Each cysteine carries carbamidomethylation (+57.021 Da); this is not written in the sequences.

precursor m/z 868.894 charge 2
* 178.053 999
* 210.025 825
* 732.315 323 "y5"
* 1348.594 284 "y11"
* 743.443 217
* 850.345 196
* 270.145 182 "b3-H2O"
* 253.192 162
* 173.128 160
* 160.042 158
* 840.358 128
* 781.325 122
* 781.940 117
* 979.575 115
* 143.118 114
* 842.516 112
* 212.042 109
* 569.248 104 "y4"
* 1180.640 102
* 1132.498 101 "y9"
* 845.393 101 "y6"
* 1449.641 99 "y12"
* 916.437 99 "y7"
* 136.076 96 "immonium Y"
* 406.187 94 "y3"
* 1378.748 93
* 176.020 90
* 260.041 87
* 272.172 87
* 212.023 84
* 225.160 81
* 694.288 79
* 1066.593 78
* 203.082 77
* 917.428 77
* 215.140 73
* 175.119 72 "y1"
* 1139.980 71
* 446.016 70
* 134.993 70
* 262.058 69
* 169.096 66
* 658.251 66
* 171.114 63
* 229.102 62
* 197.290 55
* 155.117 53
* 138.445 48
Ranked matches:
  SSLTSEDTAIYYCAR - near certain, 99%
PTMs: only the fixed ones
Theoretical neutral mass: 1735.7723 Da
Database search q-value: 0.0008

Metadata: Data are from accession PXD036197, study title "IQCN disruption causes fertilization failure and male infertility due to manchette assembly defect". Sample: Mus musculus. Conditions of this sample: strain: C57BL/6J; material: testis; time: 8 weeks of age; extract: calmodulin immunoprecipitation eluate. The enzyme used for digestion was trypsin. MS instrument: Q Exactive HF. These are deconvoluted peaks, so an ion of higher charge, the precursor included, can appear at its 1+ m/z.